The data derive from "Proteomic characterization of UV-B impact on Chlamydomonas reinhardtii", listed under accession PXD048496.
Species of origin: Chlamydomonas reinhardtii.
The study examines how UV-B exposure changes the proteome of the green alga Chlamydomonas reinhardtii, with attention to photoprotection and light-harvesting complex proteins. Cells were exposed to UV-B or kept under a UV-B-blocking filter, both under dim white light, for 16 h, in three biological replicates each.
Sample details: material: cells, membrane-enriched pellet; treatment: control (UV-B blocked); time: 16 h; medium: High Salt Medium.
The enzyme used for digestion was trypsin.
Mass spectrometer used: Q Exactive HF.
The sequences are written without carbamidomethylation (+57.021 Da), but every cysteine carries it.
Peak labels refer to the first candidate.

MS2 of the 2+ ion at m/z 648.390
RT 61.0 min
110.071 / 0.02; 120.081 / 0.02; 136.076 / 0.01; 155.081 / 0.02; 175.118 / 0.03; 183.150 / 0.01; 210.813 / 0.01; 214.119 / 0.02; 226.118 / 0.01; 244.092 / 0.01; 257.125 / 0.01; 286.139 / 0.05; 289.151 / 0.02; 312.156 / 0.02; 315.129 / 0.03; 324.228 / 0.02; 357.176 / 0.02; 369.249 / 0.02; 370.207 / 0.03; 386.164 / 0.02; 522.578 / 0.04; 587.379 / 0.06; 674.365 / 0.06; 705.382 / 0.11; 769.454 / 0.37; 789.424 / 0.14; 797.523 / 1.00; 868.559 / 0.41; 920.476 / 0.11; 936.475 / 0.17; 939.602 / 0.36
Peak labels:
  175.118 y1 +R
  587.379 y5
  797.523 y7 +PL
  868.559 y8 +A
  939.602 y9 +A
  286.139 b3 +LGD
  357.176 b4 +A
  214.119 int. AAA
  244.092 int. GDA
  315.129 int. GDAA
  324.228 int. PLL
Candidates, best first: {"LGDAAAPLLLSVR": 0.99}
Modifications: none; Chemical formula: C58H102N16O17; Monoisotopic mass: 1294.7609 Da; Intensity explained: 62%; Backbone bonds with an ion: 6 of 12; Protein: pyruvate, phosphate dikinase (CHLRE_17g734548v5, A0A2K3CR97); Location: 164-176; Organism: Chlamydomonas reinhardtii; Order not shown by the fragments: L1-D3, P7-L8, L9-V12